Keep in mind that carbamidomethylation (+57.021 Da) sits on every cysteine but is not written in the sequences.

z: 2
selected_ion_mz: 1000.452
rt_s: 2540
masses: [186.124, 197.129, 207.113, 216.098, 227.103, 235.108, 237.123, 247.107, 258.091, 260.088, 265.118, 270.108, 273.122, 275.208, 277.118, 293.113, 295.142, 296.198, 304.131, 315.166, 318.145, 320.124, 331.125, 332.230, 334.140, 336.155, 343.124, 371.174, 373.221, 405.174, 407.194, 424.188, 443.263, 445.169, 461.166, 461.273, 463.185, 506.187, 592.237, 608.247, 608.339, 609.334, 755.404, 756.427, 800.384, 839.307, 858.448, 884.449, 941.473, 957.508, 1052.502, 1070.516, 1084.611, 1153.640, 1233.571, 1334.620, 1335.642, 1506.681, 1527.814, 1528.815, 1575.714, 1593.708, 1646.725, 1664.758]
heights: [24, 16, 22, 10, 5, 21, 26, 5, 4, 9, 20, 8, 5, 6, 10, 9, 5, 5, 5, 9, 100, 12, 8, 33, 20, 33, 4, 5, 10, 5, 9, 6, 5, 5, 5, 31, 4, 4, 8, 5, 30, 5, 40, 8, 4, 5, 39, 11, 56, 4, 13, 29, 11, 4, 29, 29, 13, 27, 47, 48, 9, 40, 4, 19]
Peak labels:
- 275.208: y2 +KK
- 332.230: y3 +G
- 461.273: y4 +E
- 608.339: y5 +F
- 755.404: y6 +F
- 884.449: y7 +E
- 941.473: y8 +G
- 1070.516: y9 +E
- 1233.571: y10 +Y
- 1334.620: y11 +T
- 1506.681: y13 +GD
- 1593.708: y14 +S
- 1664.758: y15 +A
- 336.155: b3 +ATY
- 407.194: b4 +A
- 443.263: y4-H2O
- 1052.502: y9-H2O
- 1575.714: y14-H2O
- 1646.725: y15-H2O
- 318.145: b3-H2O
- 186.124: internal GK
- 207.113: internal YA-CO
- 216.098: internal ASG
- 235.108: internal YA
- 237.123: internal TY-CO
- 247.107: internal TY-H2O
- 260.088: internal SGD
- 265.118: internal TY
- 277.118: internal EF
- 293.113: internal YE
- 295.142: internal FF
- 315.166: internal EGK
- 331.125: internal ASGD
- 334.140: internal GEF
- 424.188: internal EFF
- 463.185: internal EGEF
Ranked matches:
1) ATYASGDTYEGEFFEGKK	99%
Mods: none; Chemical formula: C90H126N20O32; Calculated monoisotopic mass: 1998.8847 Da; Matched intensity: 72%; Bond coverage: 13 of 17; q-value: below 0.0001; From protein: MORN repeat-containing protein (LMXM_03_0970, E9AJY1); Protein positions: 97-114; Organism: Leishmania mexicana

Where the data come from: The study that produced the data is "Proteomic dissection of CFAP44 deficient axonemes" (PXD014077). The sample comes from Leishmania mexicana MHOM/GT/2001/U1103. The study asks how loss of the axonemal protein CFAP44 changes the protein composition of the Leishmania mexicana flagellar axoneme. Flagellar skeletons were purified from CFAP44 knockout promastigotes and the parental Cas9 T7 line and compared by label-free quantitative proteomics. Conditions of this sample: strain: MHOM/GT/2001/U1103 Cas9 T7; material: flagellar skeletons (axonemes) of promastigotes; genotype: parental (Cas9 T7); extract: detergent- and salt-insoluble flagellar skeleton fraction. The protease here was trypsin. Instrument: Q Exactive (fragmentation by HCD).